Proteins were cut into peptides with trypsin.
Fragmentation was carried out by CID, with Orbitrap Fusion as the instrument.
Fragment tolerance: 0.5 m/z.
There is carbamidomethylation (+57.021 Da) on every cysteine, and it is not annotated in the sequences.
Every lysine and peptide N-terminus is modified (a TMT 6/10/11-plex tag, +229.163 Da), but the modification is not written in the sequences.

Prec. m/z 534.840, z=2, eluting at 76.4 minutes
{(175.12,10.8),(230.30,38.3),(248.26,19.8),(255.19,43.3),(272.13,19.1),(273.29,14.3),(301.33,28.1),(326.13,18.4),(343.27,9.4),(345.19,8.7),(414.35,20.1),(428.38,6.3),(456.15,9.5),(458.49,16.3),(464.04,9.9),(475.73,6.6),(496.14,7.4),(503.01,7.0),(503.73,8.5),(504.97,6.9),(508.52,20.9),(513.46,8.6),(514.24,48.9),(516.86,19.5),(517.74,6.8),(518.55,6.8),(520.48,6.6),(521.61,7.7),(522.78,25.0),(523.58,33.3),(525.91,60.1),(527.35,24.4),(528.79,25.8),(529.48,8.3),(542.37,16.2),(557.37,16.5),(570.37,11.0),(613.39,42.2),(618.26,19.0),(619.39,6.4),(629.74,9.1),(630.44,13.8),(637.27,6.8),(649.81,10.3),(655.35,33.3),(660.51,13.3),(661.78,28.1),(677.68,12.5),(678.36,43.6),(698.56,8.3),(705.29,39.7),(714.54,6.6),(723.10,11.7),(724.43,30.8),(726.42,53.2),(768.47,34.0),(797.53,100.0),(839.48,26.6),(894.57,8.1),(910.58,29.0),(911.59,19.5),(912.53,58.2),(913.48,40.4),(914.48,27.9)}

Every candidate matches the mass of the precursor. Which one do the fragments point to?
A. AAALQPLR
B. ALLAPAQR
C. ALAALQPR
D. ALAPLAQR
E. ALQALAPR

Chosen: E (ALQALAPR).

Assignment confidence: 0.99
Marked peaks: 175.12 [y1], 272.13 [y2], 301.33 [b1], 343.27 [y3], 414.35 [b2], 514.24 [a3], 525.91 [precursor-H2O²⁺], 527.35 [y5], 542.37 [b3], 613.39 [b4], 655.35 [y6], 726.42 [b5], 768.47 [y7], 797.53 [b6], 894.57 [b7]